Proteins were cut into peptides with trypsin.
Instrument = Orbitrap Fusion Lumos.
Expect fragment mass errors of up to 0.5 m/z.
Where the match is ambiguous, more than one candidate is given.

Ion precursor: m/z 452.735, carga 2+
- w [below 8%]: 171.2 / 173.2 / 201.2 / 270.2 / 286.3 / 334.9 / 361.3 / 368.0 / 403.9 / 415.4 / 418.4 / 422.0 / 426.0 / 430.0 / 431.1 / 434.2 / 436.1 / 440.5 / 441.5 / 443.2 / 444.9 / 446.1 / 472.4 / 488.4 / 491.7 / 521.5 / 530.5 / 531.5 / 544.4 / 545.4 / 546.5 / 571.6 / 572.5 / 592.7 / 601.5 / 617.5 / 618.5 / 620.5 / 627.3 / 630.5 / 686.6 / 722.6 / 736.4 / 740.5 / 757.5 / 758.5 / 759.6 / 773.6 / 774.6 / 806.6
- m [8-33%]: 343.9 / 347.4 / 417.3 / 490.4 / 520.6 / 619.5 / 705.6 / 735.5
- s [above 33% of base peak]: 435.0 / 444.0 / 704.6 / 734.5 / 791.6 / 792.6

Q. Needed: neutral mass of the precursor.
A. A neutral mass of 903.455 Da follows from (m/z − 1.00728) × 2.

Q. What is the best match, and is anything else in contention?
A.
  LGDEETLK: firm, 99%

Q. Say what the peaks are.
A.
- y7, 791.6
- y6, 734.5
- parent-H2O++, 444.0
- y7 iso1, 792.6
- y6 iso1, 735.5
- y5, 619.5
- y4, 490.4
- b7, 758.5
- y3, 361.3
- b2, 171.2
- b3, 286.3
- y5 iso1, 620.5
- b7-H2O, 740.5
- b4, 415.4
- y7-H2O, 773.6
- b5, 544.4
- b7 iso1, 759.6
- y4-H2O, 472.4

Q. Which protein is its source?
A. Glutathione transferase (SELMODRAFT_170109, D8RC22), residues 120 to 127.

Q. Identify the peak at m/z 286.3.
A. The peak at m/z 286.3 is assigned to b3, which represents the first 3 residues (LGD), charge 1+.

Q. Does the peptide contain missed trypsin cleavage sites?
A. No missed sites.